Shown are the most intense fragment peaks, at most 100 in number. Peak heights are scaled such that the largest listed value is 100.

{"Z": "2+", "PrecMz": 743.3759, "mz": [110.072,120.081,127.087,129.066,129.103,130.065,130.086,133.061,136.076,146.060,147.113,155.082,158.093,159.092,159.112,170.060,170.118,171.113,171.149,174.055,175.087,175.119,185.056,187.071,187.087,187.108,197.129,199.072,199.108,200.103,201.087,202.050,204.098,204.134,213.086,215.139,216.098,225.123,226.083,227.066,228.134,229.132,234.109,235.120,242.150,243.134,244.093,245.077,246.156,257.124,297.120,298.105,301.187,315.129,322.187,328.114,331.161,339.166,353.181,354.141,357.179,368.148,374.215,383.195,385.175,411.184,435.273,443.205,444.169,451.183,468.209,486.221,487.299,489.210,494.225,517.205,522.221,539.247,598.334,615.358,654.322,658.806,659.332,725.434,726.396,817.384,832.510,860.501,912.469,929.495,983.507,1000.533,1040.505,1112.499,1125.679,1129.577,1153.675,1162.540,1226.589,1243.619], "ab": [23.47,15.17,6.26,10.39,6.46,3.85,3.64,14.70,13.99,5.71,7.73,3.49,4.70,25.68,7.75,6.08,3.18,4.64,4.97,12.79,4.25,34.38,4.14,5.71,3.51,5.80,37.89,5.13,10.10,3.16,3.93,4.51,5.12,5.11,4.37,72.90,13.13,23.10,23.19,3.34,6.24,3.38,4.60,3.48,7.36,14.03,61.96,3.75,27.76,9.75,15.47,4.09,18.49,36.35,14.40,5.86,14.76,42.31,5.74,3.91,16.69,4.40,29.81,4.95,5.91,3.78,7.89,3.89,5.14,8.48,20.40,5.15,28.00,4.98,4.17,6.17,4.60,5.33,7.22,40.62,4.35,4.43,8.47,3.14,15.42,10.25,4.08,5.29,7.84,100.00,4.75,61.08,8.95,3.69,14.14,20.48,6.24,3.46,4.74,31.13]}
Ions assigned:
175.12: y1 +R
246.16: y2 +A
374.22: y3 +Q
487.30: y4 +L
615.36: y5 +Q
929.50: y7 +WQ
1000.53: y8 +A
1129.58: y9 +E
1243.62: y10 +N
243.13: b2 +EI
357.18: b3 +N
486.22: b4 +E
158.09: y1-NH3
229.13: y2-NH3
598.33: y5-NH3
726.40: y6-NH3
912.47: y7-NH3
983.51: y8-NH3
1226.59: y10-NH3
225.12: b2-H2O
339.17: b3-H2O
468.21: b4-H2O
539.25: b5-H2O
215.14: a2
200.10: int QA
201.09: int EA
216.10: int NE-CO
226.08: int NE-H2O
228.13: int IN
242.15: int QL
244.09: int NE
257.12: int QQ
297.12: int NEA-H2O
315.13: int NEA
443.21: int WQQ
159.09: immonium W
First choice: EINEAWQQLQAR (99%)
Modifications: none
Precursor error: +0.0 ppm
Intensity explained: 64%
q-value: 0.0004

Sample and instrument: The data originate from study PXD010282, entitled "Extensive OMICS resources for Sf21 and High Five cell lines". The study covers Spodoptera frugiperda and Trichoplusia ni. Conditions of this sample: strain: Sf21; material: cells; extract: tryptic peptides, high pH reversed-phase prefractionated; method: MaxQuant Andromeda peak list, HCD FTMS. Protein digestion was performed with trypsin. Charge deconvolution was applied to those fragments whose charge was readable.